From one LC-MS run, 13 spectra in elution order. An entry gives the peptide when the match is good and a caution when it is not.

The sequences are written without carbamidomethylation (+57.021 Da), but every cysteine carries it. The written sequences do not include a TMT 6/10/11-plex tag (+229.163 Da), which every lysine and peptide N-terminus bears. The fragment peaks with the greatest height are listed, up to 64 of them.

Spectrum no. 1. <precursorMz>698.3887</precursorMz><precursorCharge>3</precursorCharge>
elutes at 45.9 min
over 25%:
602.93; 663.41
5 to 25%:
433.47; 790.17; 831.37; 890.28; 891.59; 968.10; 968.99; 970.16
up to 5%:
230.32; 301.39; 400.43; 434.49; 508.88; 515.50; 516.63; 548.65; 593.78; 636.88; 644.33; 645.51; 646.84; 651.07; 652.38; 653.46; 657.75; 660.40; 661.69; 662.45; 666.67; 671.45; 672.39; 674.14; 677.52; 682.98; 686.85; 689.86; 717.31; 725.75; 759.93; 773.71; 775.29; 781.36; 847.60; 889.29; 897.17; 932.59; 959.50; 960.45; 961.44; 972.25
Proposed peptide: AVDEMNGKELN[Deamidated]GK
Confidence: 0.90
Close rivals: n/a
Backbone bonds with an ion: 7 of 12
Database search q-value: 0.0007
Precursor neutral mass: 2092.144 Da
Fragment matches:
- y2, 433.47
- y7++, 602.93
- y9++, 725.75
- y10++, 790.17
- y11++, 847.60
- y12++, 897.17
- b3, 515.50
- b4, 644.33
- b10++, 773.71
- b11++, 831.37
- y2 isotope, 434.49
- b3 isotope, 516.63

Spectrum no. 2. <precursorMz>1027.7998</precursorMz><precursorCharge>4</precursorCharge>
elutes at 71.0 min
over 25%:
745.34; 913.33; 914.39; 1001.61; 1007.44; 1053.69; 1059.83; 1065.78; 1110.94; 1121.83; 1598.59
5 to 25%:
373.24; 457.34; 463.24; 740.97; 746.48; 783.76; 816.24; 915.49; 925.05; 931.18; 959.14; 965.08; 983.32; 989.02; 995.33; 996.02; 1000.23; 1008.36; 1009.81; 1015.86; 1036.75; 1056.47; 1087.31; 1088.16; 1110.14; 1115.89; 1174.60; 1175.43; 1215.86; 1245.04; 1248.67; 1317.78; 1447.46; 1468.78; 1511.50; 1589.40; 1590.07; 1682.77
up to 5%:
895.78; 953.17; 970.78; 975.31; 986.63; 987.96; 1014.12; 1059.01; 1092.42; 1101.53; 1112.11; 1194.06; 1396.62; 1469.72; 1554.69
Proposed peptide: STELKTEIKEEEDQPSTSATQSSPAPGQSK at M+1
Confidence: 0.45
Close rivals: STELKTEIKEEEDQ[Deamidated]PSTSATQSSPAPGQSK, probability 0.35; STELKTEIKEEEDQPSTSATQ[Deamidated]SSPAPGQSK, probability 0.05
The extra dalton could be deamidation or an isotope peak.
Precursor neutral mass: 4107.170 Da (M+1 peak)
Fragment matches, assuming the first:
- y2, 463.24
- y5, 745.34
- y5++, 373.24
- y6, 816.24
- y7, 913.33
- y7++, 457.34
- y8, 1000.23
- y9, 1087.31
- b13++, 1110.94
- b14++, 1174.60
- b19+++, 931.18
- b20+++, 965.08
- b21+++, 1007.44
- b22+++, 1036.75
- b23+++, 1065.78
- y8-NH3, 983.32
- y18++ or b21-H2O+++, 1001.61
- b25+++ or y20-H2O++, 1121.83
- b28+++ or y10, 1215.86
- y5 isotope, 746.48
- y7 isotope, 914.39
- y9 isotope, 1088.16

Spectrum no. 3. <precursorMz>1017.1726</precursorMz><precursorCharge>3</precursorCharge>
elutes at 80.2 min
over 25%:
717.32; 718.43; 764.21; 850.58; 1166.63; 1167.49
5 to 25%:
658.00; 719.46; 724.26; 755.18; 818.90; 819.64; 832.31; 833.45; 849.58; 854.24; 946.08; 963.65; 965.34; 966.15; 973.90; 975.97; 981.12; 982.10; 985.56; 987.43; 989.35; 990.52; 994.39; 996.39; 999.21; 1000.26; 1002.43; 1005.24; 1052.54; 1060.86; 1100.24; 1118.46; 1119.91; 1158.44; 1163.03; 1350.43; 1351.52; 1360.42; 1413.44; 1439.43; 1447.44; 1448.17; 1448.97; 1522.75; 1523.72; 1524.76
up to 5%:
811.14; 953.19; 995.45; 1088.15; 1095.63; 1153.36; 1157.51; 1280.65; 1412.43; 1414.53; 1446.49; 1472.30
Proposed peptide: none found
Precursor neutral mass: 3048.496 Da

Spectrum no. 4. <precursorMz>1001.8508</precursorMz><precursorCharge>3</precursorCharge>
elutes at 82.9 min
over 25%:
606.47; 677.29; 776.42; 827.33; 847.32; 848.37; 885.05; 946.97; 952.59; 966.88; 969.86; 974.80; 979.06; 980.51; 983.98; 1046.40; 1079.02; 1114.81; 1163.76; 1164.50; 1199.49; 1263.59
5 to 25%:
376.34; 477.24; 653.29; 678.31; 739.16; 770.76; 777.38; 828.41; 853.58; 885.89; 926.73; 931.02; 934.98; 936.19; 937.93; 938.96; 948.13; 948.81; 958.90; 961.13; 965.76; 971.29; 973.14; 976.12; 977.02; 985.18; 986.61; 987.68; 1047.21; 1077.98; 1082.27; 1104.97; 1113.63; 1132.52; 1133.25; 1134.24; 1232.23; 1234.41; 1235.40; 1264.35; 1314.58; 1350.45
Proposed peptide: TKSDM[Oxidation]MEENIDTSAQAVAETK at M+1
Confidence: 0.50
Close rivals: TKSDMM[Oxidation]EENIDTSAQAVAETK at M+1, probability 0.45
The fragments leave the site open.
Precursor neutral mass: 3002.531 Da (M+1 peak)
Fragment matches, assuming the first:
- y1, 376.34
- y2, 477.24
- y3, 606.47
- y4, 677.29
- y5, 776.42
- y6, 847.32
- y8, 1046.40
- y10, 1234.41
- y14++, 853.58
- y18++, 1114.81
- b9++, 770.76
- b10++, 827.33
- b11++, 885.05
- b13++, 979.06
- b17++, 1163.76
- b18++, 1199.49
- b19++, 1263.59
- b20++, 1314.58
- b13-H2O++, 969.86
- y4 isotope, 678.31
- y5 isotope, 777.38
- y8 isotope, 1047.21

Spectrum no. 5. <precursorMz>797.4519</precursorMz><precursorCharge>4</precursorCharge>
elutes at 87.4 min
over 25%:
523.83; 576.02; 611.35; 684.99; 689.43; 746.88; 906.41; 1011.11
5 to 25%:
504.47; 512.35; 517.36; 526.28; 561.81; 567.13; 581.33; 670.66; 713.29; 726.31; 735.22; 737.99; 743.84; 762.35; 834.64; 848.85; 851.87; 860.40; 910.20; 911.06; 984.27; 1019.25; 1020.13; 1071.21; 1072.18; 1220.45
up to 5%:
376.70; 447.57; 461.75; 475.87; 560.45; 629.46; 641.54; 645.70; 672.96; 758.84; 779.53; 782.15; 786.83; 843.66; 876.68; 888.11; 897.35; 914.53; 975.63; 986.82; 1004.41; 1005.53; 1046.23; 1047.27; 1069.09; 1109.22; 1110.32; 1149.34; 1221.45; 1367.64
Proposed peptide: not identified
Precursor neutral mass: 3185.778 Da

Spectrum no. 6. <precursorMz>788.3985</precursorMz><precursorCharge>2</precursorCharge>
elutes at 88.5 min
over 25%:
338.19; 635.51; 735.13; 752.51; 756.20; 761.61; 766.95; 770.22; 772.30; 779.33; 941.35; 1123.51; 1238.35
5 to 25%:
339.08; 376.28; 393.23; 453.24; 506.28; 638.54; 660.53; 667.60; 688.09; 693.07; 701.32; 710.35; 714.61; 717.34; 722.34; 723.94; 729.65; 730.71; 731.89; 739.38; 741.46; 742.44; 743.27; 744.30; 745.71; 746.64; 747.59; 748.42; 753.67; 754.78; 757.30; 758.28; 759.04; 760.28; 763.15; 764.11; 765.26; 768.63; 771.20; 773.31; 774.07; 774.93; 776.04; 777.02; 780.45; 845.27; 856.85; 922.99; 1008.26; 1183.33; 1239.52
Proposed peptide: YLEPLYN[Deamidated]DYR
Confidence: 0.99
Close rivals: n/a
Backbone bonds with an ion: 6 of 9
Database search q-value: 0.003
Precursor neutral mass: 1574.782 Da
Fragment matches:
- y2, 338.19
- y3, 453.24
- y7, 941.35
- y9, 1183.33
- b1, 393.23
- b2, 506.28
- b3, 635.51
- b5, 845.27
- b7, 1123.51
- b8, 1238.35
- prec-H2O++, 779.33
- b8 isotope, 1239.52

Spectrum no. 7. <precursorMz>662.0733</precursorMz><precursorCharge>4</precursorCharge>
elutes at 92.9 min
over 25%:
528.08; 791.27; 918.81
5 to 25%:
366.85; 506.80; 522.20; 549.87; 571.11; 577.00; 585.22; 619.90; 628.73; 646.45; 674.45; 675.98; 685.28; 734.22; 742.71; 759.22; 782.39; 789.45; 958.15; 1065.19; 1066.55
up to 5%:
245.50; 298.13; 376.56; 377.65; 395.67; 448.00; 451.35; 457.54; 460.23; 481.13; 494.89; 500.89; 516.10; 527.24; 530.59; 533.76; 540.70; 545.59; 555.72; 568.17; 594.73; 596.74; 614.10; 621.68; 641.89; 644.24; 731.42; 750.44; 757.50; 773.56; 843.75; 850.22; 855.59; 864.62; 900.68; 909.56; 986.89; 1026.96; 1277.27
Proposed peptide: FPAEDEFPDLSAHNN[Deamidated]HM[Oxidation]AK
Confidence: 0.45
Close rivals: FPAEDEFPDLSAHN[Deamidated]NHM[Oxidation]AK, probability 0.45
The fragments leave the site open.
Precursor neutral mass: 2644.264 Da
Fragment matches, assuming the first:
- y4, 731.42
- y9++, 628.73
- y10++, 685.28
- y11++, 742.71
- y12++, 791.27
- y12+++, 528.08
- y13++, 864.62
- y13+++, 577.00
- b3, 545.59
- b4, 674.45
- b5, 789.45
- b6, 918.81
- b15++, 958.15
- y10-H2O++, 675.98
- a4, 646.45

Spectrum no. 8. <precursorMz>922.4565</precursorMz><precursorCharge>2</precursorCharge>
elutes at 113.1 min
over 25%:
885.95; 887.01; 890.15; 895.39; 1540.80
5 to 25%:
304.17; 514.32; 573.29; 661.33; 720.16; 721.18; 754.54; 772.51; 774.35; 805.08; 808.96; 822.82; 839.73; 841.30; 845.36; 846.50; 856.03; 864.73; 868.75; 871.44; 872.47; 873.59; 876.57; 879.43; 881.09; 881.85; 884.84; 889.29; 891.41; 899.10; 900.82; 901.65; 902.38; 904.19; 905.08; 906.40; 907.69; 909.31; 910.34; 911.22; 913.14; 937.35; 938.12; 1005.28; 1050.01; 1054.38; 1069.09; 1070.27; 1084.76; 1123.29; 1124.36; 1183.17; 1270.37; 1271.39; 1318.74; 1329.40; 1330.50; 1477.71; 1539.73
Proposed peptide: HFFLYGEFPGDER at M+1
Confidence: 0.80
Close rivals: n/a
Precursor neutral mass: 1842.898 Da (M+1 peak)
Fragment matches:
- y2, 304.17
- y5, 573.29
- y6, 720.16
- y8, 906.40
- y11, 1329.40
- b2, 514.32
- b3, 661.33
- b4, 774.35
- b5, 937.35
- b11, 1539.73
- y8-NH3, 889.29
- prec-H2O++, 913.14

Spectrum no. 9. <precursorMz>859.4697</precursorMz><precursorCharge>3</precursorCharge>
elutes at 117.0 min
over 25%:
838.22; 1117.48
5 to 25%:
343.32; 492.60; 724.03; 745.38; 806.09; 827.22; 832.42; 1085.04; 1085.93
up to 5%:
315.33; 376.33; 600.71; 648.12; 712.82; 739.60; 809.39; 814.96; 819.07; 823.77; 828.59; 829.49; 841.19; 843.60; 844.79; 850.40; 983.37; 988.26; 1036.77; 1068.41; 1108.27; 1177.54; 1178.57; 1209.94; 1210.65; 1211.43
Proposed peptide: IPPSEM[Oxidation]FLSETDKYSK at M+1
Confidence: 0.50
Close rivals: IPP[Oxidation]SEMFLSETDKYSK at M+1, probability 0.05
The fragments leave the site open.
Precursor neutral mass: 2575.387 Da (M+1 peak)
Fragment matches, assuming the first:
- y4++, 492.60
- y6++, 600.71
- y10++, 838.22
- y14++, 1068.41
- y15++, 1117.48
- y15+++, 745.38
- b1, 343.32
- y15-H2O++, 1108.27
- a1, 315.33

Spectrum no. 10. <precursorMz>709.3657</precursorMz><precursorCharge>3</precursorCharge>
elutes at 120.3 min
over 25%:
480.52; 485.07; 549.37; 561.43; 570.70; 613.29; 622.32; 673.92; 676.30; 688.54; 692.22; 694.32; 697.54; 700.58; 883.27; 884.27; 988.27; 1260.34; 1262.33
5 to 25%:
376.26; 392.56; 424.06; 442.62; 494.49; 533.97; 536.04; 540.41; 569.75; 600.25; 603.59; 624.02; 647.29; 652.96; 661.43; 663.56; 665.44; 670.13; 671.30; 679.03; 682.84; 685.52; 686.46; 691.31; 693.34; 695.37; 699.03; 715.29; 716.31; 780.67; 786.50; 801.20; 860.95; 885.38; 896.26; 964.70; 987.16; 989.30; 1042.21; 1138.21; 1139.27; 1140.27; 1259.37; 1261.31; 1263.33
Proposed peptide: EHFASWPGTPAPILGCR at M+1
Confidence: 0.50
Close rivals: n/a
Precursor neutral mass: 2125.075 Da (M+1 peak)
Fragment matches:
- y6, 715.29
- y7, 786.50
- y8++, 442.62
- y11++, 569.75
- y16++, 884.27
- b6++, 494.49
- b15++, 896.26
- y5-H2O, 600.25
- b10-H2O++, 661.43

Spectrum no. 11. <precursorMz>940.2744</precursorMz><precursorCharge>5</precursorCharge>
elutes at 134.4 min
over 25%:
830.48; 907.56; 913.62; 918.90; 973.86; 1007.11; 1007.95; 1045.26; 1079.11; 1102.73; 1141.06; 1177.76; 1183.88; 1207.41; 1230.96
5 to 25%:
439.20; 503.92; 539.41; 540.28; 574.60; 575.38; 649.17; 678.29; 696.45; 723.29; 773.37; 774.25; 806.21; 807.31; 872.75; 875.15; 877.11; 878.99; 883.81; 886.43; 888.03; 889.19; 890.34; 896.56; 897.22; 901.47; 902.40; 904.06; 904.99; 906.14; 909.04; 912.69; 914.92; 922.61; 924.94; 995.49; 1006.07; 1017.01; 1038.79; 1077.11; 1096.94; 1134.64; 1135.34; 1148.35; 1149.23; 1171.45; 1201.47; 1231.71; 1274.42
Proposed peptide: EFGDQAEAAQDATLTTTTFQNEDEKNKEVYM[Oxidation]TPLR at M+2
Confidence: 0.65
Close rivals: EFGDQAEAAQDATLTTTTFQNEDEKNKEVYMTP[Oxidation]LR at M+2, probability 0.05
The fragments leave the site open.
Precursor neutral mass: 4696.336 Da (M+2 peak)
Fragment matches, assuming the first:
- y17+++, 872.75
- y20+++, 973.86
- y22+++, 1045.26
- y24+++, 1102.73
- y25+++, 1141.06
- y27+++, 1207.41
- y28+++, 1230.96
- b4, 678.29
- b5, 806.21
- b9, 1148.35
- b5 isotope, 807.31

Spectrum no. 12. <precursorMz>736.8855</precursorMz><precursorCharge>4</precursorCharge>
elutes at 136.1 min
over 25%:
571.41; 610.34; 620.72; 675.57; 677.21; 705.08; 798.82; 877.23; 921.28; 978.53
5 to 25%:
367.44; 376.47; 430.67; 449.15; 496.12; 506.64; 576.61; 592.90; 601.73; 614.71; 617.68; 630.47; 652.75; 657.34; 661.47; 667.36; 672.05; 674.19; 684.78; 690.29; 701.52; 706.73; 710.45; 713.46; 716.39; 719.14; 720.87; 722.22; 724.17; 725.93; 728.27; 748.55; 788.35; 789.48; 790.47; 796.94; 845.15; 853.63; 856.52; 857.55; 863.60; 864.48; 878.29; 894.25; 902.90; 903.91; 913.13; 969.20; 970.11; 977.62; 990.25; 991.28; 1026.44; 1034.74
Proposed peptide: TSQN[Deamidated]SELNNMQDLVEDYKK
Confidence: 0.80
Close rivals: TSQ[Deamidated]NSELNNMQDLVEDYKK, probability 0.15
The fragments leave the site open.
Precursor neutral mass: 2943.513 Da
Fragment matches, assuming the first:
- y1, 376.47
- y2++, 367.44
- y6++, 620.72
- y7++, 677.21
- y9++, 798.82
- y11++, 921.28
- y13++, 1034.74
- y13+++, 690.29
- b4, 661.47
- b5, 748.55
- b6, 877.23
- b10++, 675.57
- b12++, 796.94
- b13++, 853.63
- b14++, 902.90
- b6 isotope, 878.29

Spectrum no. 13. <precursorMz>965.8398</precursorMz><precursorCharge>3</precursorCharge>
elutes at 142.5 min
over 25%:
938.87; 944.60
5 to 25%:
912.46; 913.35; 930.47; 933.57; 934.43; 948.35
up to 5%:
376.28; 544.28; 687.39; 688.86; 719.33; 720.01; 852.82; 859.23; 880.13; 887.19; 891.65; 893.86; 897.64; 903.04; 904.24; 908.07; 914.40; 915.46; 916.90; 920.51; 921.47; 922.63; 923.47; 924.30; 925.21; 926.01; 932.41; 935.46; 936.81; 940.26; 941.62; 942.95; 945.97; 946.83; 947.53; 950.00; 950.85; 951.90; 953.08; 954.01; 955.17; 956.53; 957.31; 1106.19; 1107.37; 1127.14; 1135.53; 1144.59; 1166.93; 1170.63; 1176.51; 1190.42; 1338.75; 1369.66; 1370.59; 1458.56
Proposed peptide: DFAGPYFVSEDNM[Oxidation]AFGKPAK at M+1
Confidence: 0.75
Close rivals: n/a
Precursor neutral mass: 2894.498 Da (M+1 peak)
Fragment matches:
- y1, 376.28
- y3, 544.28
- y5-NH3, 941.62

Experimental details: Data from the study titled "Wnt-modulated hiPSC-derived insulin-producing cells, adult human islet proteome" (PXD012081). Organism of origin: Homo sapiens. The sample was digested using trypsin. Recorded with CID fragmentation (instrument: Orbitrap Fusion). Fragments were measured at unit resolution, so match them within 0.5 m/z.